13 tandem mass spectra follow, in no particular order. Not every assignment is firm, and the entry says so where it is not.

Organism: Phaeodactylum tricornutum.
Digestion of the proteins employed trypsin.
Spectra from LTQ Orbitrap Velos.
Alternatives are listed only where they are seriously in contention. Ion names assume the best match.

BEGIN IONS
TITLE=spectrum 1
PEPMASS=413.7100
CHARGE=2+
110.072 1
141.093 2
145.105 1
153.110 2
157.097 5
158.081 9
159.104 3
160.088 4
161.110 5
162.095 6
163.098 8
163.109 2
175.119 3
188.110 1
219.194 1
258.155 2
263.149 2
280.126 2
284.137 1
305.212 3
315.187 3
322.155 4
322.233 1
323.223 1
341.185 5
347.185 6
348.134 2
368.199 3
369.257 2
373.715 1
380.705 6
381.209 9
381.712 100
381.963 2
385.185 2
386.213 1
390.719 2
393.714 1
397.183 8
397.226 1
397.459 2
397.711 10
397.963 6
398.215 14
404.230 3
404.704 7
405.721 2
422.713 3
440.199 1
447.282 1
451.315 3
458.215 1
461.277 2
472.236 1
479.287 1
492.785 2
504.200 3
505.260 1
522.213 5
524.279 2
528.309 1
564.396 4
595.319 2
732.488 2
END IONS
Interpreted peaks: no ion series assigned
Putative peptide: none found

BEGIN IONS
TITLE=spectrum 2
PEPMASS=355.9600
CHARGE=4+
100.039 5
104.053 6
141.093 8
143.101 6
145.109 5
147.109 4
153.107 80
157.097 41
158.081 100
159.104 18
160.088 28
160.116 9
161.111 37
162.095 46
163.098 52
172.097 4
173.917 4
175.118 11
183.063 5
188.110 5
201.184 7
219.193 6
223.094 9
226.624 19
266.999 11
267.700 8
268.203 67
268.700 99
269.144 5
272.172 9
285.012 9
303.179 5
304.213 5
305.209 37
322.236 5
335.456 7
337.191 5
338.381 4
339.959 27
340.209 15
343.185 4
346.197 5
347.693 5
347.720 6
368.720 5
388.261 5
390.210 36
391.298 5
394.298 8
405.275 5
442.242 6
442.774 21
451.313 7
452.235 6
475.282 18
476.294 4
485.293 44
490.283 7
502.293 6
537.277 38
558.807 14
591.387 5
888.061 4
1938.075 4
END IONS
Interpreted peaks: no ion series assigned
Putative peptide: none found

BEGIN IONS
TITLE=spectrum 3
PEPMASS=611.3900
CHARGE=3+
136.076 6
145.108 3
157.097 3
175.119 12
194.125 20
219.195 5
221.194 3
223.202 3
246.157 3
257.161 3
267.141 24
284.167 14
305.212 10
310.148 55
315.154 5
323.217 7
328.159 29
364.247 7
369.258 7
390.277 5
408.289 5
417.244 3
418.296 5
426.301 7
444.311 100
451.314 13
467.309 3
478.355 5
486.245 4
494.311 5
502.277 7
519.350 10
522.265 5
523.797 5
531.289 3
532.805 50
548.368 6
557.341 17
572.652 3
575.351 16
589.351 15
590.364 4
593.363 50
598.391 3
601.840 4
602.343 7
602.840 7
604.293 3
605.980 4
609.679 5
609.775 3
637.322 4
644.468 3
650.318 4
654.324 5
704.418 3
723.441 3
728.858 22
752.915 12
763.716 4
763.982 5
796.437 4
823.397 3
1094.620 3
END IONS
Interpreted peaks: no ion series assigned
Putative peptide: none found

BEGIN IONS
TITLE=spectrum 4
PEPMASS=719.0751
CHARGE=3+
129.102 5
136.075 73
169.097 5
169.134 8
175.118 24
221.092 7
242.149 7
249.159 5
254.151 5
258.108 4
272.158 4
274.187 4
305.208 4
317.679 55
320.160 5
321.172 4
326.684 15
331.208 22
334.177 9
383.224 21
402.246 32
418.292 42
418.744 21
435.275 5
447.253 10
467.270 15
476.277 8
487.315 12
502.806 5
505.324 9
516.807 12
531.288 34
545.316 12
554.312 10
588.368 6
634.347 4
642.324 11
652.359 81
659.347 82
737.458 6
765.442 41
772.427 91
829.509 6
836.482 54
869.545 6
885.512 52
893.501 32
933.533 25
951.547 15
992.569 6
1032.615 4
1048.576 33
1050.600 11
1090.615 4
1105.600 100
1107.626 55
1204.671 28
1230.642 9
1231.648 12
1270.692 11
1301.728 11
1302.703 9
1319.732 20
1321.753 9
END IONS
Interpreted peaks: no ion series assigned
Putative peptide: unassigned

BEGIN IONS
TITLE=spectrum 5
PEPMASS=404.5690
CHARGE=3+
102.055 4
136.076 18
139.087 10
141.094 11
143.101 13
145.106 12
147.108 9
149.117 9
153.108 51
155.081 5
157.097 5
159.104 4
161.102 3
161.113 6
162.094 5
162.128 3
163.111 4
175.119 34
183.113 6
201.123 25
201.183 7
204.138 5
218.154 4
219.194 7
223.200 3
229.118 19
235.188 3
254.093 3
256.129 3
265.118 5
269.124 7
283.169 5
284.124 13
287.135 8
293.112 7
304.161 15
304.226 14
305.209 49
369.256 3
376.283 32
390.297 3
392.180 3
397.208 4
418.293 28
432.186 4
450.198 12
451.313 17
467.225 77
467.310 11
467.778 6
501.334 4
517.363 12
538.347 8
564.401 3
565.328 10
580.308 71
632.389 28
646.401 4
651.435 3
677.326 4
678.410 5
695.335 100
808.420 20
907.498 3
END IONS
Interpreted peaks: y1+ at 175.119, y2+ at 304.161, y3+ at 467.225, y4+ at 580.308, y5+ at 695.335, y6+ at 808.420, b2+ at 517.363, b3+ at 632.389, y2-NH3+ at 287.135, y3-NH3+ at 450.198, y5-H2O+ at 677.326, a1+ at 376.283, internal LD-CO at 201.123, internal LD at 229.118, internal YE-CO at 265.118, internal YE at 293.112, internal DIY at 392.180, imm E at 102.055, imm Y at 136.076
Putative peptide: (itraq8)-VLDIYER 0.98

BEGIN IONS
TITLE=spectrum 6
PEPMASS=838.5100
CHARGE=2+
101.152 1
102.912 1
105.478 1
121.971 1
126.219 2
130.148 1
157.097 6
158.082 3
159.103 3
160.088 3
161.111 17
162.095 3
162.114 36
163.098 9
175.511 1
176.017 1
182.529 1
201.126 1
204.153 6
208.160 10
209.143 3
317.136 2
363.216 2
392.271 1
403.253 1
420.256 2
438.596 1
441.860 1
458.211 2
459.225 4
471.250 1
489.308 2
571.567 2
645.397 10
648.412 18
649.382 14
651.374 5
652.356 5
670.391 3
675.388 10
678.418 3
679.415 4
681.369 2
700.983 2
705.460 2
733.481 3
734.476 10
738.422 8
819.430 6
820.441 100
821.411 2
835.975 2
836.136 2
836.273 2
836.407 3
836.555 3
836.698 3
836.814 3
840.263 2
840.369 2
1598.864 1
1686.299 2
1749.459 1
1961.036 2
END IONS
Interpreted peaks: no ion series assigned
Putative peptide: unassigned

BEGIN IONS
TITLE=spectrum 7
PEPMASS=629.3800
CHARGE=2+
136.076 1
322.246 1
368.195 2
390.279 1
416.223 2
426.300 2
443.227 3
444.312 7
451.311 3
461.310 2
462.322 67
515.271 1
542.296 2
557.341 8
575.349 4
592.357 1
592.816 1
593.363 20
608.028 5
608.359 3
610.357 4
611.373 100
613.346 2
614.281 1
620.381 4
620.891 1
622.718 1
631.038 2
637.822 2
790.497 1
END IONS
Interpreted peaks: no ion series assigned
Putative peptide: unidentified

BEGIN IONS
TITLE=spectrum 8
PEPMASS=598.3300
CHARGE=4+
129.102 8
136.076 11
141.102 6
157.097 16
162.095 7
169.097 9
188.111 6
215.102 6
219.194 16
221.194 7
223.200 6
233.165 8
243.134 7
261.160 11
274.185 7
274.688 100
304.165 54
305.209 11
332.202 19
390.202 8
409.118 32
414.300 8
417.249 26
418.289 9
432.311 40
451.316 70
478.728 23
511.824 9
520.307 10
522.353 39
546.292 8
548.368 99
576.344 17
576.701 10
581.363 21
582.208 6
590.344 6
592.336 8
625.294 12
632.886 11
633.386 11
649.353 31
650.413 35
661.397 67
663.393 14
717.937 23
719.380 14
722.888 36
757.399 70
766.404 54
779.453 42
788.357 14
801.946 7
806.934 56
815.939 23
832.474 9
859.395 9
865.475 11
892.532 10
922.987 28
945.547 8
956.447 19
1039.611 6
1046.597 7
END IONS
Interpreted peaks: y5+ at 625.294, y6+ at 788.357, y7+ at 859.395, y8+ at 956.447, y8++ at 478.728, b4++ at 511.824, b5++ at 576.344, b6++ at 632.886, b7++ at 661.397, b8++ at 717.937, imm Y at 136.076, b6++ isotope at 633.386
Putative peptide: (itraq8)-K(itraq8)AVDELGLPAYFESSR 0.90

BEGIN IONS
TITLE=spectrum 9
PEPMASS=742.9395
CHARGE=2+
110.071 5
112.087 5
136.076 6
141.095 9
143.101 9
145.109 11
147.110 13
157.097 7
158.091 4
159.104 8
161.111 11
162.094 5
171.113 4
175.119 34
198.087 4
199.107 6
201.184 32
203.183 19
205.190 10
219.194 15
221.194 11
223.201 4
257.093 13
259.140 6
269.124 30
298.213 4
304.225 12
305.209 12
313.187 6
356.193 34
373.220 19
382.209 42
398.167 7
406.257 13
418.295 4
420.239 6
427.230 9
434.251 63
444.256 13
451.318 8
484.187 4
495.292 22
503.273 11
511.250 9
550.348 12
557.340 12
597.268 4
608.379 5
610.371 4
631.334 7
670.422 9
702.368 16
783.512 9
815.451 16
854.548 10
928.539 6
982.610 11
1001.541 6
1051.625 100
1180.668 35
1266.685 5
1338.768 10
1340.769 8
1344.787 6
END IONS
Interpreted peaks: no ion series assigned
Putative peptide: not identified

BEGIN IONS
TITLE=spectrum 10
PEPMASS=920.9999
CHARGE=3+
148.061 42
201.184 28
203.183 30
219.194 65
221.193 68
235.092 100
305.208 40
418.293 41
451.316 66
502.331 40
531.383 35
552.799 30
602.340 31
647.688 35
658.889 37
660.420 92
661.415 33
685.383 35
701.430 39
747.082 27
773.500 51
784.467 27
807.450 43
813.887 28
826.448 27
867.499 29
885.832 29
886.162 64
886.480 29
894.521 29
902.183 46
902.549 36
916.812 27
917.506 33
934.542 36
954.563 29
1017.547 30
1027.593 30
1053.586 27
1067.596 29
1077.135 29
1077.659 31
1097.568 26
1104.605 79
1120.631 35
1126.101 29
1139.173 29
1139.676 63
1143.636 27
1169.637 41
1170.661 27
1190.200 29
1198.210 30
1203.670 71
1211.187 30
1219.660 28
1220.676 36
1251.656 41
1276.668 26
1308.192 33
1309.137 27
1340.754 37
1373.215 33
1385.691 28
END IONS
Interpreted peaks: no ion series assigned
Putative peptide: no reliable match

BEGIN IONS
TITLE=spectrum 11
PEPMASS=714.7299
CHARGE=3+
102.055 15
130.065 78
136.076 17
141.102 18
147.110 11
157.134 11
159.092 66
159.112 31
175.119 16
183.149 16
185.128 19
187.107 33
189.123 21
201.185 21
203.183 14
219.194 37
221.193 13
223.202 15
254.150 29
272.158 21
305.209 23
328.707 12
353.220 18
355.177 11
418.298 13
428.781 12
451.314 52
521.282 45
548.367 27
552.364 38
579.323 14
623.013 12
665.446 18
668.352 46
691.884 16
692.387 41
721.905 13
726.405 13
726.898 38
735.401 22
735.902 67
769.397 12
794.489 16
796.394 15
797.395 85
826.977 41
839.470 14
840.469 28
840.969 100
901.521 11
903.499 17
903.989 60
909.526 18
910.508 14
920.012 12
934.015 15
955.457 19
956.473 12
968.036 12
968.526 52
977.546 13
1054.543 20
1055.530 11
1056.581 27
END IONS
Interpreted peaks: y2+ at 189.123, b2+ at 521.282, b3+ at 668.352, b4+ at 797.395, b7++ at 692.387, b8++ at 735.902, b10++ at 840.969, b11++ at 934.015, b8-H2O++ at 726.898, b12-H2O++ at 968.526, a4+ at 769.397, imm E at 102.055, imm W at 159.092, cleaved tag at 305.209
Putative peptide: (itraq8)-TDFEPGK(itraq8)SPIWSVA 0.90

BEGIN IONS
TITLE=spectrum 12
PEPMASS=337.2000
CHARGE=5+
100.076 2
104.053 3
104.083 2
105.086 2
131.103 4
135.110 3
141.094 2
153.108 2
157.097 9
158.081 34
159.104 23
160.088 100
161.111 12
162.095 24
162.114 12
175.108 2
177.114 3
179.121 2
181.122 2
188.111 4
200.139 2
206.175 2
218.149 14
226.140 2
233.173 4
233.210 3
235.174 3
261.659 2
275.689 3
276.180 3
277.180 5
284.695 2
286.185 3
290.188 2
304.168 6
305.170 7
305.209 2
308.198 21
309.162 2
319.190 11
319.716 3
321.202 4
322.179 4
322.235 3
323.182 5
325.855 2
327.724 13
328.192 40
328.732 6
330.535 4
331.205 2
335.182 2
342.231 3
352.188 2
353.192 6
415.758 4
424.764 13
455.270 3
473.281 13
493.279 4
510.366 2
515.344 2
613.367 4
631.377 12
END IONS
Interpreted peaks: no ion series assigned
Putative peptide: no peptide assigned

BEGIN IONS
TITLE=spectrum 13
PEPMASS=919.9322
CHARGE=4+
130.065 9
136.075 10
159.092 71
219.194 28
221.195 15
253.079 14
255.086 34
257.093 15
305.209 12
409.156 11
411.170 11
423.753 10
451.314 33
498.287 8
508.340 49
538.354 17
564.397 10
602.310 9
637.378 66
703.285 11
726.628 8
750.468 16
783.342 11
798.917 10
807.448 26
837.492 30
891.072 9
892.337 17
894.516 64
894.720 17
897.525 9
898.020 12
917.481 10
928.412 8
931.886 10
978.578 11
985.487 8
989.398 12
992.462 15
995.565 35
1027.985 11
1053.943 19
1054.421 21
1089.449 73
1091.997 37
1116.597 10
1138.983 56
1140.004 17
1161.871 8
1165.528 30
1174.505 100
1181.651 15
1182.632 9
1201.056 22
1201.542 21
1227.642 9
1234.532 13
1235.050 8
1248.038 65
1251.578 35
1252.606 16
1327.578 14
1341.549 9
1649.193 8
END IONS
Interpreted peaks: no ion series assigned
Putative peptide: no reliable match